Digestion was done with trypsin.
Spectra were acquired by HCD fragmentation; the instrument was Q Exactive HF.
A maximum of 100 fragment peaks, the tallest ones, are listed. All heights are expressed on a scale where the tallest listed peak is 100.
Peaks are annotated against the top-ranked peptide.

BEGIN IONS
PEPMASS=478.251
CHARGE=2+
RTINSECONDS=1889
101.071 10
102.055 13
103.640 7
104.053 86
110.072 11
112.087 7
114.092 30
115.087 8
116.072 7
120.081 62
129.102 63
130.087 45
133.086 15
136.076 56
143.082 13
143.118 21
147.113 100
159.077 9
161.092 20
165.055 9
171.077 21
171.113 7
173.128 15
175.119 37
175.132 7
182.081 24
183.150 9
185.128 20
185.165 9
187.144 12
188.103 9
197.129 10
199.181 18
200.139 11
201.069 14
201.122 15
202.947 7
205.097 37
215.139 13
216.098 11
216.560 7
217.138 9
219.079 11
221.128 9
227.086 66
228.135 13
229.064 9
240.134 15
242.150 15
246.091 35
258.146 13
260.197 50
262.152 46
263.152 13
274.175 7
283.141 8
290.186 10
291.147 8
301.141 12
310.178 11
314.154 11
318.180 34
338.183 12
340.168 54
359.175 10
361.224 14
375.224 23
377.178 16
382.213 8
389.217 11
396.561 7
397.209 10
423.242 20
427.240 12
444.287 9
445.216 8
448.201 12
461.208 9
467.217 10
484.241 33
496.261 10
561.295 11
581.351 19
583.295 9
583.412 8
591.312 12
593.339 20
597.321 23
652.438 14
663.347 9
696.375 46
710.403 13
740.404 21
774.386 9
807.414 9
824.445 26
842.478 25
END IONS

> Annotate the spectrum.
147.113 y1 +K
310.178 y2 +Y
397.209 y3 +S
484.241 y4 +S
597.321 y5 +I
710.403 y6 +L
824.445 y7 +N
246.091 b2 +MN
359.175 b3 +L
129.102 y1-H2O
130.087 y1-NH3
467.217 y4-NH3
229.064 b2-NH3
104.053 immonium M
136.076 immonium Y

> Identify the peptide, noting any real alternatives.
#1 MNLISSYK: secure, 99%

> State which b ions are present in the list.
b2 and b3.

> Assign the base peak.
m/z 147.113 is identified as y1, representing the last residue (K), charge 1+.